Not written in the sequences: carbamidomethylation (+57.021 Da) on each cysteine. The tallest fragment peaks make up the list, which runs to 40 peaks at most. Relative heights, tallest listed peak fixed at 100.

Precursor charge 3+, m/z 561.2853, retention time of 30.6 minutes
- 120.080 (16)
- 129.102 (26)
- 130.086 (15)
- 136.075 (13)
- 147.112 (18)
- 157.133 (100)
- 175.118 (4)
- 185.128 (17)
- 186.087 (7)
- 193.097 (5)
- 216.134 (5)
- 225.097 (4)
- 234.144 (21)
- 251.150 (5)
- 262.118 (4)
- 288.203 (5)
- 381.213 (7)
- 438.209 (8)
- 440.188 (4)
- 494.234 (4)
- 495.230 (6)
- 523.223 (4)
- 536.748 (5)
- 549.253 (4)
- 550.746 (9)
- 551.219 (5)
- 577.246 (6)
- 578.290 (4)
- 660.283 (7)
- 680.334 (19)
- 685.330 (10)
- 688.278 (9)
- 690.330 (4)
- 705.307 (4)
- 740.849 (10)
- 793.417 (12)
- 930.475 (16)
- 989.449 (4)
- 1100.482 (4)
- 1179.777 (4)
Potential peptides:
1) AIQGGTSHHLGQNFSK (99%)
Calculated mass: 1680.8332 Da | Matched intensity: 72% | Bond coverage: 8 of 15 | Organism: Homo sapiens | Neutral mass: 1680.834 Da | Order not shown by the fragments: A1-I2, G4-H8, G11-N13
Matched peaks: a2 (157.133), y1-H2O (129.102), y2 (234.144), y6 (680.334), y1 (147.112), b2 (185.128), imm F (120.080), y8 (930.475), y1-NH3 (130.086), y7 (793.417), y14-NH3^2+ (740.849), y13^2+ (685.330), int. QG (186.087), y3 (381.213), y2-H2O (216.134), int. HL (251.150), int. SH (225.097), int. NF (262.118)

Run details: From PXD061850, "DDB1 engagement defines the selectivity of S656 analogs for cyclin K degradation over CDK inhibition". Material from Homo sapiens was analysed. Experimental condition: strain: OCI-AML5; material: cells. Digested with trypsin. Spectra from Q Exactive HF, fragmentation method HCD.